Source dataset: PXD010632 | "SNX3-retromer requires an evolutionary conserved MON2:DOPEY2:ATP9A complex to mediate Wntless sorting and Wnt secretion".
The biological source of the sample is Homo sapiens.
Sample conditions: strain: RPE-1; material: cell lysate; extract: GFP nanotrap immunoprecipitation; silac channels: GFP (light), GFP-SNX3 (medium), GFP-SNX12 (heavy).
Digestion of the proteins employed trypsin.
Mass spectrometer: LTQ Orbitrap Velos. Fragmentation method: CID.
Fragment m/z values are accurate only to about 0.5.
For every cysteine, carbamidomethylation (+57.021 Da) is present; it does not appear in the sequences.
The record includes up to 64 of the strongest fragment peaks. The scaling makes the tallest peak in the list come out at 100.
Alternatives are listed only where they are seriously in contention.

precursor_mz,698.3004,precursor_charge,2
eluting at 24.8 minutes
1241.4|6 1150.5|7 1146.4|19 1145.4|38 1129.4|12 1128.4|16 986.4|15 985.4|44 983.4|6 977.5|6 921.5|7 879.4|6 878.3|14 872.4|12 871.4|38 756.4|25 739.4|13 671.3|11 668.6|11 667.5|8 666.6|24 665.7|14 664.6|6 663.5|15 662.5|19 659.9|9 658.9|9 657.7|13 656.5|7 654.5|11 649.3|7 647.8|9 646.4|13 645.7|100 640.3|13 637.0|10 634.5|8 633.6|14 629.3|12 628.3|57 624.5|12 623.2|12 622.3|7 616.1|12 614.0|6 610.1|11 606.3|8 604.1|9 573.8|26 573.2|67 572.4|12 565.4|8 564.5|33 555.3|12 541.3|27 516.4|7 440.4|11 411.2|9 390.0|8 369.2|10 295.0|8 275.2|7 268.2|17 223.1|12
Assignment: SYCNDQSTGDIK[Label:13C(6)15N(2)] - confident, 99%
Modified residues: a heavy SILAC label on K12; Chemical formula: C49[13C]6H86N14[15N]2O24S; Share of listed intensity explained: 49%; Bonds covered: 9 of 11; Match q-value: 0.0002; Observed mass: 1394.586 Da
What each peak is: {"223.1": "a2", "268.2": "y2", "411.2": "b3", "440.4": "y4", "541.3": "y5", "564.5": "y10-H2O 2+", "573.2": "y10 2+", "622.3": "b5-H2O", "623.2": "b5-NH3", "628.3": "y6", "629.3": "y6 isotope", "640.3": "b5", "739.4": "y7-NH3", "756.4": "y7", "871.4": "y8", "872.4": "y8 isotope", "985.4": "y9", "986.4": "y9 isotope", "1128.4": "b10 or y10-NH3", "1145.4": "y10", "1146.4": "y10 isotope", "1241.4": "b11"}